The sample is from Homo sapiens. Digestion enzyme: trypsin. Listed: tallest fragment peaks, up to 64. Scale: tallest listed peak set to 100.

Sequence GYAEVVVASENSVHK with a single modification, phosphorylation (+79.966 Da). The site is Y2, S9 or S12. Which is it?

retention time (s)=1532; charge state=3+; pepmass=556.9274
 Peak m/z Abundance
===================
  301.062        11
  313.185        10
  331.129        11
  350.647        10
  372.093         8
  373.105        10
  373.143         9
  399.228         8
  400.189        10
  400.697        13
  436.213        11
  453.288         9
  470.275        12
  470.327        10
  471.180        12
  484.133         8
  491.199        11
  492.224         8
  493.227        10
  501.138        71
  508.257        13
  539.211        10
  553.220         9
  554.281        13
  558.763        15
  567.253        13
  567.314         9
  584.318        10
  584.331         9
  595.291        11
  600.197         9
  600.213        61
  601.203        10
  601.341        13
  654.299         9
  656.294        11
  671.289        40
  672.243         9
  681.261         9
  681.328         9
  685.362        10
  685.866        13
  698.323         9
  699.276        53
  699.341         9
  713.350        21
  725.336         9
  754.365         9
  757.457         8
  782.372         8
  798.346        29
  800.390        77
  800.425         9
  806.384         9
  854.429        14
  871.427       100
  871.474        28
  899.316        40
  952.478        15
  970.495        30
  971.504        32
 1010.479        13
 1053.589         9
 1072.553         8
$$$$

With the modification on Y2 there is a fit to b4 at 501.138, y7 at 800.390 and y8 at 871.427; with it on S9 there is not. What is seen for b4 at 501.138, y7 at 800.390 and y8 at 871.427 fits Y2 and does not fit S12. So it is Y2: GY(+79.97)AEVVVASENSVHK.

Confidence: 0.99
Fragment matches: 301.062 -> b2; 372.093 -> b3; 400.697 -> y7++; 436.213 -> y8++; 470.275 -> y4; 501.138 -> b4; 584.318 -> y5; 600.213 -> b5; 681.261 -> b6-H2O; 699.276 -> b6; 713.350 -> y6; 782.372 -> y7-H2O; 798.346 -> b7; 800.390 -> y7; 806.384 -> y14++; 871.427 -> y8; 952.478 -> y9-H2O; 970.495 -> y9; 971.504 -> y9 isotope